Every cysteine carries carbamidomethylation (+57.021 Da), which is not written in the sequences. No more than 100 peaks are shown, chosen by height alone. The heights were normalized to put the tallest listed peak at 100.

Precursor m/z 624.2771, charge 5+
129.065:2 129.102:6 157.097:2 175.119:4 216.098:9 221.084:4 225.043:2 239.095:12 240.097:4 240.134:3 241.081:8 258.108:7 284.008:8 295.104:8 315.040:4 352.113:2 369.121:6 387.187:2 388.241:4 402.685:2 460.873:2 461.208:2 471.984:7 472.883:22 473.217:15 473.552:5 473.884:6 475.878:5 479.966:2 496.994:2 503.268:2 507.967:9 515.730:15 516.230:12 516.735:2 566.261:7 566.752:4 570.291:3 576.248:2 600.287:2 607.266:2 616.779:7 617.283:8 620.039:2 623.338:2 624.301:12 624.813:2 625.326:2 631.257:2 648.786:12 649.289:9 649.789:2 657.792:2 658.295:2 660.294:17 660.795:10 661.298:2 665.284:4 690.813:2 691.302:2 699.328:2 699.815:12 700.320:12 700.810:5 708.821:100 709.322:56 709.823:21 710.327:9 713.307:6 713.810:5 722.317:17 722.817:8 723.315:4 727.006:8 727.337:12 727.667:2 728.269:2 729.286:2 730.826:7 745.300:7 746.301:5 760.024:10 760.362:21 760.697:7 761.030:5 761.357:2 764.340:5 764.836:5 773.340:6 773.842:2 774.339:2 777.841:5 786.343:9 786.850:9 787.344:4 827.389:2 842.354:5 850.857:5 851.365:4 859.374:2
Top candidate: KEEEDNPKGEGTEQEPSTTPEADDDGRR with an M+1 precursor - 0.90
Modifications: none; Elemental formula: C123H194N38O57; Intensity explained: 69%; Precursor neutral mass: 3116.349 Da (M+1 peak); Residues whose order the peaks leave open: K1-E3, E4-D5, K8-G11, P20-E21, A22-D24, G26-R27
Identified fragments: 175.12 y(1), 388.24 y(3), 503.27 y(4), 402.69 y(7)++, 515.73 y(9)++, 566.26 y(10)++, 616.78 y(11)++, 660.29 y(12)++, 708.82 y(13)++, 472.88 y(13)+++, 773.34 y(14)++, 387.19 b(3), 631.26 b(5), 745.30 b(6), 842.35 b(7), 607.27 b(11)++, 657.79 b(12)++, 722.32 b(13)++, 786.34 b(14)++, 850.86 b(15)++, 600.29 y(5)-H2O, 699.82 y(13)-H2O++, 764.34 y(14)-H2O++, 240.13 b(2)-H2O, 728.27 b(6)-NH3, 648.79 b(12)-H2O++, 713.31 b(13)-H2O++, 240.10 int. EQ-H2O, 258.11 int. EQ, 570.29 int. PKGEGT, 473.22 y(13)+++ isotope, 473.55 y(13)+++ 2nd isotope, 473.88 y(13)+++ 3rd isotope, 516.23 y(9)++ isotope, 516.74 y(9)++ 2nd isotope, 617.28 y(11)++ isotope, 649.29 b(12)-H2O++ isotope, 649.79 b(12)-H2O++ 2nd isotope, 658.30 b(12)++ isotope, 660.80 y(12)++ isotope, 661.30 y(12)++ 2nd isotope, 700.32 y(13)-H2O++ isotope, 709.32 y(13)++ isotope, 709.82 y(13)++ 2nd isotope, 710.33 y(13)++ 3rd isotope, 713.81 b(13)-H2O++ isotope, 722.82 b(13)++ isotope, 723.32 b(13)++ 2nd isotope, 746.30 b(6) isotope, 764.84 y(14)-H2O++ isotope, 773.84 y(14)++ isotope, 774.34 y(14)++ 2nd isotope, 786.85 b(14)++ isotope, 851.37 b(15)++ isotope

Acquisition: Taxon: Homo sapiens. Digested with trypsin. Fragmentation mode: HCD.